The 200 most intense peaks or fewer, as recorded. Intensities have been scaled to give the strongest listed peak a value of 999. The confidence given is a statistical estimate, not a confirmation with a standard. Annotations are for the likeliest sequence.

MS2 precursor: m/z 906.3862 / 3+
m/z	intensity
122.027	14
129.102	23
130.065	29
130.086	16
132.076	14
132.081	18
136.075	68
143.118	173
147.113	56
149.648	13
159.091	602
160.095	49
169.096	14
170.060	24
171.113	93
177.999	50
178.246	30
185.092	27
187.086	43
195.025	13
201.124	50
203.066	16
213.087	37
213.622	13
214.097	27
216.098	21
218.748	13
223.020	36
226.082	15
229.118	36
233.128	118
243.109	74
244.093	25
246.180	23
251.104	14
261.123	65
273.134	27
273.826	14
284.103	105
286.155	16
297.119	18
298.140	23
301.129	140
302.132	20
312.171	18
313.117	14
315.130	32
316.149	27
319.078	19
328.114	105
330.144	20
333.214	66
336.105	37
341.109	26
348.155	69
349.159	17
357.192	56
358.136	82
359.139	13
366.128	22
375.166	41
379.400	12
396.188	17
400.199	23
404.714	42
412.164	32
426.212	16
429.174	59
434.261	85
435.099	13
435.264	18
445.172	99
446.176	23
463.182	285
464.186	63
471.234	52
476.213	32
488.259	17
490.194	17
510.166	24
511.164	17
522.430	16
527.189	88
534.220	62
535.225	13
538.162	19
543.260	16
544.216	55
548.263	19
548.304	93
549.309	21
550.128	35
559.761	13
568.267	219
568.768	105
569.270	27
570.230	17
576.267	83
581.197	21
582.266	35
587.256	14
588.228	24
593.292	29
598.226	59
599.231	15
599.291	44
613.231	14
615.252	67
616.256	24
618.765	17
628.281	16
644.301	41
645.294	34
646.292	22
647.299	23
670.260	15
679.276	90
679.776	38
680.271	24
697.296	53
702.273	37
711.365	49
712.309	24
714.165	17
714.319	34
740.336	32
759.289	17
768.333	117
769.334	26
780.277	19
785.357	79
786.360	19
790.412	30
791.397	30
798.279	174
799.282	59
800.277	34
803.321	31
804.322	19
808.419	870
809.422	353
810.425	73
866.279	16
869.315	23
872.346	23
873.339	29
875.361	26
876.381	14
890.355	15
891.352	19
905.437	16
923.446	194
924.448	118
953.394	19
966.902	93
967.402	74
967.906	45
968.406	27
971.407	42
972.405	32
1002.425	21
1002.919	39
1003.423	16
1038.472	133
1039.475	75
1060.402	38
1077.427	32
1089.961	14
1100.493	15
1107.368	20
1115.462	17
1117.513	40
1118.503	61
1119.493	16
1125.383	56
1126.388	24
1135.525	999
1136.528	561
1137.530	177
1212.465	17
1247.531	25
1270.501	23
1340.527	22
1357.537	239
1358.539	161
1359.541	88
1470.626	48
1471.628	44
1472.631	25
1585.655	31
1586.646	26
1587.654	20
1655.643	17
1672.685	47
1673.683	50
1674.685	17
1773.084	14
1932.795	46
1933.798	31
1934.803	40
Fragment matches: 147.113 y1, 246.180 y2, 333.214 y3, 434.261 y4, 548.304 y5, 711.365 y6, 808.419 y7, 404.714 y7²⁺, 923.446 y8, 1038.472 y9, 1135.525 y10, 568.267 y10²⁺, 1357.537 y11, 679.276 y11²⁺, 1470.626 y12, 1585.655 y13, 1672.685 y14, 1932.795 y16, 966.902 y16²⁺, 1002.425 y17²⁺, 171.113 b2, 357.192 b3, 471.234 b4, 599.291 b5, 714.319 b6, 785.357 b7, 1247.531 b11, 129.102 y1-H2O, 130.086 y1-NH3, 790.412 y7-H2O, 791.397 y7-NH3, 1117.513 y10-H2O, 1118.503 y10-NH3, 1655.643 y14-NH3, 582.266 b5-NH3, 697.296 b6-NH3, 768.333 b7-NH3, 143.118 a2, 169.096 internal AP, 185.092 internal PD-CO, 201.124 internal DL-CO, 203.066 internal SD, 213.087 internal PD, 216.098 internal NT, 229.118 internal DL, 233.128 internal PY-CO, 243.109 internal NQ, 244.093 internal QD, 251.104 internal YS, 261.123 internal PY, 273.134 internal WN-CO, 286.155 internal VW, 298.140 internal SDL-H2O, 301.129 internal WN, 315.130 internal QDA, 316.149 internal SDL, 328.114 internal PDD, 330.144 internal PYS-H2O, 336.105 internal LC[Cysteinyl], 348.155 internal PYS, 358.136 internal NQD, 366.128 internal YSD, 375.166 internal PYN, 400.199 internal VWN, 429.174 internal NQDA, 435.099 internal C[Cysteinyl]PD, 463.182 internal PYSD, 476.213 internal PYNT, 490.194 internal DPYN, 538.162 internal SDLC[Cysteinyl], 544.216 internal WNQD, 550.128 internal C[Cysteinyl]PDD, 576.267 internal PYSDL, 588.228 internal PDDPY, 702.273 internal PDDPYN, 798.279 internal PYSDLC[Cysteinyl], 136.075 imm Y, 159.091 imm W, 160.095 imm W+i, 302.132 internal WN+i, 349.159 internal PYS+i, 359.139 internal NQD+i, 435.264 y4+i, 464.186 internal PYSD+i, 549.309 y5+i, 568.768 y10²⁺+i, 569.270 y10²⁺+2i, 679.776 y11²⁺+i, 680.271 y11²⁺+2i, 769.334 b7-NH3+i, 786.360 b7+i, 799.282 internal PYSDLC[Cysteinyl]+i, 809.422 y7+i, 810.425 y7+2i, 924.448 y8+i, 967.402 y16²⁺+i, 967.906 y16²⁺+2i, 968.406 y16²⁺+3i, 1002.919 y17²⁺+i, 1003.423 y17²⁺+2i, 1039.475 y9+i, 1136.528 y10+i, 1137.530 y10+2i, 1358.539 y11+i, 1359.541 y11+2i, 1471.628 y12+i, 1472.631 y12+2i, 1586.646 y13+i, 1587.654 y13+2i, 1673.683 y14+i, 1674.685 y14+2i, 1933.798 y16+i, 1934.803 y16+2i
Matches:
#1 AVWNQDAPYSDLC[Cysteinyl]PDDPYNTSVK (strong)
PTMs: cysteinylation on C13
Monoisotopic mass: 2716.1421 Da
Mass error: -2.0 ppm
Share of listed intensity explained: 81%
Backbone bonds with an ion: 20 of 22
Precursor neutral mass: 2716.137 Da
Order not shown by the fragments: A1-V2, P8-Y9

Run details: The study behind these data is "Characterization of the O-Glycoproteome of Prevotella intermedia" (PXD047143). Taxonomy: Prevotella intermedia ATCC 25611 = DSM 20706. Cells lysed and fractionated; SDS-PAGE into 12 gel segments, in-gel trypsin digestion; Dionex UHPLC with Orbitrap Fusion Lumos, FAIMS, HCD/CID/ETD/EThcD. Sample conditions: strain: ATCC 25611. The digestion used trypsin. The mass spectrometer was Orbitrap Fusion Lumos.